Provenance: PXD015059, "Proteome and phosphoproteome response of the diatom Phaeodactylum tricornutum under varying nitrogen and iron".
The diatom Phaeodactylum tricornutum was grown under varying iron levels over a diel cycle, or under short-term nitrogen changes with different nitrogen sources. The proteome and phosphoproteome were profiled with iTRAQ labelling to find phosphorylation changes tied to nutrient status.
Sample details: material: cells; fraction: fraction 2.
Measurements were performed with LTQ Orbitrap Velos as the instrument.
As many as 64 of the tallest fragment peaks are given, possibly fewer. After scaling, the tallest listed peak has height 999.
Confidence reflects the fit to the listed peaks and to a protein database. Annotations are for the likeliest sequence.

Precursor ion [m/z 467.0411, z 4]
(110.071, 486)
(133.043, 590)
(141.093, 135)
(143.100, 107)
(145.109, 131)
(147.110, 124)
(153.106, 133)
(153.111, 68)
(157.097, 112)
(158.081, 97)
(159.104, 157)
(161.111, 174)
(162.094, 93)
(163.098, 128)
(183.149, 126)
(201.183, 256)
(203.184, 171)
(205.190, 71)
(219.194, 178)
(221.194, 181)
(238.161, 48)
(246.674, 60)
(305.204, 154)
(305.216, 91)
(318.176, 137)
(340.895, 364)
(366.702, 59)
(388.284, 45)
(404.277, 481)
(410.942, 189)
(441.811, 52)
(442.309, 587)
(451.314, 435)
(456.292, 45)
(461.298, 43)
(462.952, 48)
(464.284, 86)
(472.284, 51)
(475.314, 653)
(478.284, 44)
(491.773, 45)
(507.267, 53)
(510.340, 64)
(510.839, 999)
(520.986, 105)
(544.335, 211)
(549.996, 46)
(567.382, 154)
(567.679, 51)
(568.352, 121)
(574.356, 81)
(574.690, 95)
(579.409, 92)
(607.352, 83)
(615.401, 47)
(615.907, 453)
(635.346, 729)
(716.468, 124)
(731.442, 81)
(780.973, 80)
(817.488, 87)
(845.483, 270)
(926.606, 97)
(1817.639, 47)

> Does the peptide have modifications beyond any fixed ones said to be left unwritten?
Yes, this peptide has an iTRAQ 8-plex tag on the N-terminus, carbamidomethylation on C3, an iTRAQ 8-plex tag on K7 and an iTRAQ 8-plex tag on K8.

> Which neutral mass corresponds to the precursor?
By the relation M = (m/z − 1.00728) × 4, M is 1864.135 Da.

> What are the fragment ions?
{"immonium H": 110.071, "immonium C(cam)": 133.043, "cleaved tag": 305.216, "y3(3+)": 340.895, "b1": 404.277, "y5(3+)": 410.942, "y2(2+)": 442.309, "y1": 451.314, "y6(3+)": 464.284, "b7(3+)": 472.284, "b2": 475.314, "b6(2+)": 491.773, "y3(2+)": 510.839, "y4(2+)": 567.382, "a3": 607.352, "y5(2+)": 615.907, "b3": 635.346, "y7(2+)": 731.442, "a5": 817.488, "b5": 845.483}

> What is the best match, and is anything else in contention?
[+304.2054]-VAC[+57.0215]PLHK[+304.2054]K[+304.2054] [almost certain]